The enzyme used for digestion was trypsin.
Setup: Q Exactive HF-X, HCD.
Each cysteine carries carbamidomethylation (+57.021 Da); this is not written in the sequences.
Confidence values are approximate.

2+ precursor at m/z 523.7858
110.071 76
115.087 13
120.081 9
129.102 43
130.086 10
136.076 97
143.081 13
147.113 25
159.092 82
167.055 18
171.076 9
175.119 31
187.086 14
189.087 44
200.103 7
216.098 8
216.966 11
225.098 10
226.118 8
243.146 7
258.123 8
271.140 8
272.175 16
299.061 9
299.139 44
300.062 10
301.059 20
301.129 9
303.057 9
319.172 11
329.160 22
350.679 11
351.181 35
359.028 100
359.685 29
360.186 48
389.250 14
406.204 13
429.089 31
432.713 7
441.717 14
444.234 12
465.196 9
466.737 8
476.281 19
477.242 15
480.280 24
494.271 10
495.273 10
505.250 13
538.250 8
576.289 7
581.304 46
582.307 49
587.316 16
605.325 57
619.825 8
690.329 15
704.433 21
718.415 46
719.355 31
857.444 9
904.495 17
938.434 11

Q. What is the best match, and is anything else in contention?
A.
* AAWLESK(+114.04)K (confidence 99%)

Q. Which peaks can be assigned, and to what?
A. 159.092 is immonium W | 605.325 is y4 | 718.415 is y5 | 129.102 is y1-18 | 147.113 is y1 | 329.160 is b3 | 476.281 is y3 | 904.495 is y6 | 587.316 is y4-18 | 389.250 is y2 | 115.087 is a2 | 143.081 is b2 | 444.234 is y6-17(2+) | 130.086 is y1-17

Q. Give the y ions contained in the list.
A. y1, y2, y3, y4, y5 and y6.